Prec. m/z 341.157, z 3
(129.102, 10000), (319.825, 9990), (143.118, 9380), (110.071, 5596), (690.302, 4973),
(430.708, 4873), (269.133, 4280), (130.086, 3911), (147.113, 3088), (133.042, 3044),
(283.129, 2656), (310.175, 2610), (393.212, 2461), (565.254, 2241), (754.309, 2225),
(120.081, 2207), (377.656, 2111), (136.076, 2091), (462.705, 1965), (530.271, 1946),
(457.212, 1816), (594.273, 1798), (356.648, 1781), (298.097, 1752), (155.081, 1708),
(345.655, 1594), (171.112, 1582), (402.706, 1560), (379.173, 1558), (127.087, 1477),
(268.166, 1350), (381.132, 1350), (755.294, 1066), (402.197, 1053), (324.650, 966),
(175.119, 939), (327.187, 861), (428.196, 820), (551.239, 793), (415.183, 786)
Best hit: PGLC[Carbamidomethyl]HM[Oxidation]YK
Assignment confidence: 99%
Other possibilities: none found
From protein: Isoform 4 of Myelin basic protein (Mbp, P04370-4); Residues: 76-83; Organism: Mus musculus; Observed mass: 1020.449 Da; Order not fixed by the main ion series: none
Fragment ions:
110.071  imm. H
127.087  a2
129.102  y1-H2O
130.086  y1-NH3
133.042  imm. C(cam)
136.076  imm. Y
147.113  y1
155.081  b2
268.166  b3
283.129  b5^2+
310.175  y2
319.825  precursor-CH4SO^3+
345.655  y5-CH4SO^2+
356.648  b6^2+
377.656  y5^2+
393.212  y3-CH4SO
428.196  b4
430.708  y7-CH4SO^2+
457.212  y3
462.705  y7^2+
530.271  y4-CH4SO
565.254  b5
594.273  y4
690.302  y5-CH4SO
754.309  y5

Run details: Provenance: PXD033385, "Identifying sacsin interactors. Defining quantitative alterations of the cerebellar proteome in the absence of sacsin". The study's record names Homo sapiens and Mus musculus. Sample details: strain: C57BL/6; material: cerebellum; genotype: wild type; extract: whole tissue lysate (8 M urea); method: Orbitrap Exploris 480. The proteins underwent trypsin digestion. Fragmentation type: HCD.